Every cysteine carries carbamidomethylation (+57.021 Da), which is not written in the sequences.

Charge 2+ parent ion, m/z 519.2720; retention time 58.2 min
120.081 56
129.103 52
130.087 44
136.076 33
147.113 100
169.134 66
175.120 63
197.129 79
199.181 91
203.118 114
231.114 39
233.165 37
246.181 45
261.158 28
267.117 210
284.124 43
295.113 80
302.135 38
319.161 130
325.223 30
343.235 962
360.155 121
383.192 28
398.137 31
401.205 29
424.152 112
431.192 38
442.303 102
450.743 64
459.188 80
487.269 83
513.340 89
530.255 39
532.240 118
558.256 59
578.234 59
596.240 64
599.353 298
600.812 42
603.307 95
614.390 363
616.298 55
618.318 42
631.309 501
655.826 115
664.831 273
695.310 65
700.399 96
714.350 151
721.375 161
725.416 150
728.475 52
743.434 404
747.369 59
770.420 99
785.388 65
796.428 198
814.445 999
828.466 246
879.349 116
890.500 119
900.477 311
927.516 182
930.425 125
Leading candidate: M[Oxidation]FETAVPVK [high]
Modified residues: oxidation on M1; Molecular formula: C47H76N10O14S; Explained intensity: 46%; Backbone bonds with an ion: 8 of 8; Source protein: 60S ribosomal protein L3, putative (BN1205_068250, B9PMX8); Position in protein: 197-205; Taxon: Toxoplasma gondii
Ions assigned:
120.081 56 imm F
129.103 52 y1-H2O
130.087 44 y1-NH3
136.076 33 n/a
147.113 100 y1
169.134 66 n/a
175.120 63 n/a
197.129 79 n/a
199.181 91 n/a
203.118 114 n/a
231.114 39 b2-CH4SO
233.165 37 n/a
246.181 45 y2
261.158 28 n/a
267.117 210 a2
284.124 43 int. ETA-H2O
295.113 80 b2
302.135 38 int. ETA
319.161 130 n/a
325.223 30 y3-H2O
343.235 962 y3
360.155 121 b3-CH4SO
383.192 28 n/a
398.137 31 n/a
401.205 29 int. ETAV
424.152 112 b3
431.192 38 n/a
442.303 102 y4
450.743 64 n/a
459.188 80 n/a
487.269 83 precursor-CH4SO++
513.340 89 y5
530.255 39 n/a
532.240 118 b5-CH4SO
558.256 59 n/a
578.234 59 b5-H2O
596.240 64 b5
599.353 298 n/a
600.812 42 n/a
603.307 95 n/a
614.390 363 y6
616.298 55 n/a
618.318 42 n/a
631.309 501 b6-CH4SO
655.826 115 n/a
664.831 273 n/a
695.310 65 b6
700.399 96 n/a
714.350 151 n/a
721.375 161 n/a
725.416 150 y7-H2O
728.475 52 n/a
743.434 404 y7
747.369 59 n/a
770.420 99 n/a
785.388 65 n/a
796.428 198 n/a
814.445 999 n/a
828.466 246 n/a
879.349 116 n/a
890.500 119 y8
900.477 311 n/a
927.516 182 n/a
930.425 125 n/a

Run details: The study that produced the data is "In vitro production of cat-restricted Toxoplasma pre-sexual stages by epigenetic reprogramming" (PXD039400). The study's record names Homo sapiens and Toxoplasma gondii RH. Conditions of this sample: strain: RH AP2XII-1 mAID / AP2XI-2 mAID; material: infected human foreskin fibroblast cells; genotype: AP2XII-1 and AP2XI-2 conditional double knockdown (auxin-inducible degron); treatment: indole-3-acetic acid (AP2 depletion); time: 48 h; medium: DMEM with 10% fetal bovine serum. Proteins were digested with trypsin. Mass spectrometer: Q Exactive HF.